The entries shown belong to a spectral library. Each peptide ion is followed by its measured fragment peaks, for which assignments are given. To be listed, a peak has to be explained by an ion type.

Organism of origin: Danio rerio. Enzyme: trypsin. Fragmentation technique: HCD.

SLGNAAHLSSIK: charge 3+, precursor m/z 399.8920
129.1025 15 y1-H2O
130.0865 16 y1-NH3
143.1181 1 LG-CO internal
147.1131 20 y1
158.0925 1 NA-CO internal
171.1132 1 LG internal
172.0721 18 GN internal
173.1289 100 a2
186.0882 2 NA internal
201.1239 8 b2
209.1040 3 AH internal
223.1560 1 HL-CO internal
243.1094 12 GNA internal
251.1507 3 HL internal
260.1979 3 y2
280.1407 2 AAH internal
322.1888 1 AHL internal
338.1844 1 HLS internal
342.7062 8 y6^2
347.2287 2 y3
378.2254 4 y7^2
393.2254 1 AAHL internal
413.7432 5 y8^2
425.2149 2 b5-H2O
434.2617 8 y4
462.2475 3 y9-NH3^2
470.7651 3 y9^2
490.7632 3 y10-NH3^2
499.2759 13 y10^2
547.3460 9 y5
633.3121 1 b7-H2O
651.3215 2 b7
666.3940 1 y6-H2O
684.4050 14 y6
755.4429 9 y7
823.4446 1 a9
826.4796 5 y8
833.4262 3 b9-H2O
851.4365 1 b9
Posterior probability: 0.99

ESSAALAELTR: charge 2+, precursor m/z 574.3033
131.0819 6 SA-CO internal
143.0817 2 AA internal
147.0768 1 SS-CO internal
157.0612 2 SS-H2O internal
157.1339 4 AL-CO internal
158.0928 2 y1-NH3
159.0769 8 SA internal
175.0717 1 SS internal
175.1194 14 y1
185.1287 5 AL internal
189.0875 13 a2
199.0719 15 b2-H2O
201.0874 4 AE internal
212.1035 5 SAA-H2O internal
215.1398 1 LT internal
217.0826 8 b2
228.0985 5 SSA-H2O internal
230.1141 8 SAA internal
246.1085 3 SSA internal
256.1660 3 AAL internal
259.1407 5 y2-NH3
276.1674 8 y2
286.1039 21 b3-H2O
304.1147 4 b3
314.1718 4 LAE internal
317.1464 4 SSAA internal
343.1980 1 y6-NH3^2
347.1561 1 a4
357.1411 40 b4-H2O
372.2256 4 y3-NH3
375.1511 3 b4
385.2088 3 ALAE internal
389.2515 16 y3
418.1946 2 a5
428.1785 20 b5-H2O
446.1880 3 b5
457.2601 2 y9-H2O^2
500.2835 1 y4-H2O
501.2703 2 y4-NH3
518.2943 25 y4
541.2635 3 b6-H2O
571.3218 2 y5-H2O
572.3062 2 y5-NH3
589.3316 100 y5
612.2978 1 b7-H2O
684.4017 2 y6-H2O
685.3940 1 y6-NH3
702.4160 90 y6
756.4301 1 y7-NH3
773.4534 78 y7
844.4905 27 y8
913.5105 2 y9-H2O
931.5228 38 y9
1000.5467 1 y10-H2O
1018.5552 6 y10
Posterior probability: 0.99

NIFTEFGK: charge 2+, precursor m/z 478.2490
102.0553 7 immonium E
120.0811 34 immonium F
129.1026 11 y1-H2O
130.0866 4 y1-NH3
147.1131 10 y1
186.1241 4 y2-H2O
187.1085 1 y2-NH3
200.1399 100 a2
203.1036 1 TE-CO internal
204.1348 18 y2
205.0977 1 FG internal
213.0868 1 TE-H2O internal
221.1290 3 FT-CO internal
228.1349 11 b2
231.0982 4 TE internal
231.1136 8 FT-H2O internal
233.1652 2 IF-CO internal
249.1240 6 FT internal
259.1084 1 EF-H2O internal
261.1603 1 IF internal
277.1190 1 EF internal
333.1927 1 y3-H2O
351.2034 32 y3
360.1562 11 FTE-H2O internal
375.2033 1 b3
378.1667 9 FTE internal
462.2355 7 y4-H2O
480.2465 11 y4
525.2351 2 FTEF internal
563.2840 2 y5-H2O
581.2942 22 y5
710.3520 5 y6-H2O
728.3631 48 y6
841.4467 2 y7
Posterior probability: 0.99

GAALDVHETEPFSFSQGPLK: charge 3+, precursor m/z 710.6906
155.0820 26 GP internal
157.1340 14 AL-CO internal
183.1496 4 PL-CO internal
185.1296 4 AL internal
200.1036 32 b3
207.1135 18 FS-CO internal
211.1449 4 PL internal
216.0989 4 SQ internal
217.1342 39 PF-CO internal
227.1036 8 EP internal
235.1081 10 FS internal
237.1352 7 VH internal
239.1149 4 HE-CO internal
245.1292 15 PF internal
249.0996 3 HE-H2O internal
267.1095 15 HE internal
268.1661 8 GPL internal
273.1206 3 SQG internal
285.1921 7 a4
300.1562 10 ALD internal
313.1882 4 b4
314.1496 8 PFS-H2O internal
332.1604 10 PFS internal
352.1625 10 DVH internal
357.2506 19 y3
366.1778 6 VHE internal
368.1572 4 HET internal
414.2719 43 y4
428.2166 4 b5
465.2475 6 LDVH internal
481.2050 7 DVHE internal
497.2006 14 HETE internal
525.3046 10 y5-NH3
542.3301 12 y5
545.2908 5 y10-H2O^2
554.2966 15 y10^2
560.7723 5 b11^2
629.3636 50 y6
664.3437 16 b7
776.4332 43 y7
793.3852 15 b8
802.3926 4 y14^2
802.8944 5 y14^2+i
845.4533 7 y8-H2O
863.4649 100 y8
876.4221 10 b9-H2O
894.4348 11 b9
993.5129 4 y9-NH3
995.4848 7 a10
1001.5050 5 y18^2
1005.4662 20 b10-H2O
1010.5345 33 y9
1023.4768 50 b10
1089.5775 5 y10-H2O
1107.5875 39 y10
1236.6333 4 y11
1337.6764 11 y12
1448.7056 4 y13-H2O
1466.7133 7 y13
Posterior probability: 0.99